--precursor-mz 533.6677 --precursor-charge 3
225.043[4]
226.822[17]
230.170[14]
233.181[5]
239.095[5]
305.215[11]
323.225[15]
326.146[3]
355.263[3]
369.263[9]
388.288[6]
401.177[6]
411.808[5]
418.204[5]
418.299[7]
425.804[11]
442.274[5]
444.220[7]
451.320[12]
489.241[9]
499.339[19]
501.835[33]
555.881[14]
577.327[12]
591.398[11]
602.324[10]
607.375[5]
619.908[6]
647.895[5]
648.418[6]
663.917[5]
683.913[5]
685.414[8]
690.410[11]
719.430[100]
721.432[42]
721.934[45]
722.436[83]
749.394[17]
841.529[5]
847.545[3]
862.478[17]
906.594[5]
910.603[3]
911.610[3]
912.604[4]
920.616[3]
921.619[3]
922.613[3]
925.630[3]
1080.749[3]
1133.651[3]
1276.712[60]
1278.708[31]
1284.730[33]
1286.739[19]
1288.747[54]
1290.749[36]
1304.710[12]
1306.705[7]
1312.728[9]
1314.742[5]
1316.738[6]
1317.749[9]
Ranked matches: {"[TMTpro]-K[TMTpro]IFLAGGER": "90%"}
Elemental formula: C61[13C]14H125N15[15N]4O18
Theoretical neutral mass: 1597.9801 Da
Share of listed intensity explained: 16%
Bonds covered: 7 of 8
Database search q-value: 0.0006
Neutral mass: 1597.981 Da
Order not fixed by the main ion series: E8-R9
Explained peaks:
- tag ion, 305.22
- b1(2+), 369.26
- y4-17, 401.18
- y4, 418.20
- b2(2+), 425.80
- y5, 489.24
- b3(2+), 499.34
- b4(2+), 555.88
- b5(2+), 591.40
- y6, 602.32
- b6(2+), 619.91
- b7(2+), 648.42
- y7, 749.39
- y8, 862.48

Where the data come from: Enzyme: trypsin. Data were collected on Orbitrap Fusion Lumos.